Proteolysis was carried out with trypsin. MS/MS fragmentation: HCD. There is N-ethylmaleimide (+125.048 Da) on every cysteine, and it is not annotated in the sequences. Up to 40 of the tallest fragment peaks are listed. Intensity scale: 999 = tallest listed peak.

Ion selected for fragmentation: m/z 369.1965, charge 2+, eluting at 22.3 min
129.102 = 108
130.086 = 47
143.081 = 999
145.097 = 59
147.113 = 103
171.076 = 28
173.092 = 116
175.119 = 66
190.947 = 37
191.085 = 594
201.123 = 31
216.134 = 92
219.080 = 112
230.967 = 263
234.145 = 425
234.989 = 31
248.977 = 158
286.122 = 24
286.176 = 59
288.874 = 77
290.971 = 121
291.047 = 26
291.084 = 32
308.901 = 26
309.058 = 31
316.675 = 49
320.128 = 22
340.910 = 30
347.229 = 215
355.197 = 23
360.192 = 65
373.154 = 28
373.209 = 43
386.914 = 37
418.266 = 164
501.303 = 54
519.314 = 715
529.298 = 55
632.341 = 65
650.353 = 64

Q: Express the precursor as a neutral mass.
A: The m/z less the proton mass (1.00728), all multiplied by 2, is 736.378 Da.

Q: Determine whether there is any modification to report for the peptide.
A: None.

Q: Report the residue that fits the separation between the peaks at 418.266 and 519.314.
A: The distance between the peaks is 101.048, which fits the residue mass of threonine (T), 101.048.

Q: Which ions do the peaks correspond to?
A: 147.113 is y1 +K | 234.145 is y2 +S | 347.229 is y3 +L | 418.266 is y4 +A | 519.314 is y5 +T | 650.353 is y6 +M | 219.080 is b2 +SM | 320.128 is b3 +T | 129.102 is y1-H2O | 130.086 is y1-NH3 | 216.134 is y2-H2O | 201.123 is y4-NH3²⁺ | 501.303 is y5-H2O | 632.341 is y6-H2O | 316.675 is y6-H2O²⁺ | 373.154 is b4-H2O | 191.085 is a2 | 360.192 is parent-H2O²⁺ | 145.097 is int(TA-CO) | 173.092 is int(TA) | 286.176 is int(TAL) | 373.209 is int(TALS)

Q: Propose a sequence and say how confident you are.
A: SMTALSK (very high)

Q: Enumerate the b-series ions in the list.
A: b2 and b3.

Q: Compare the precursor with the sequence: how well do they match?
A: The error is -0.6 ppm, given a calculated m/z of 369.1967.

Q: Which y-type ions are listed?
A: y1, y2, y3, y4, y5 and y6.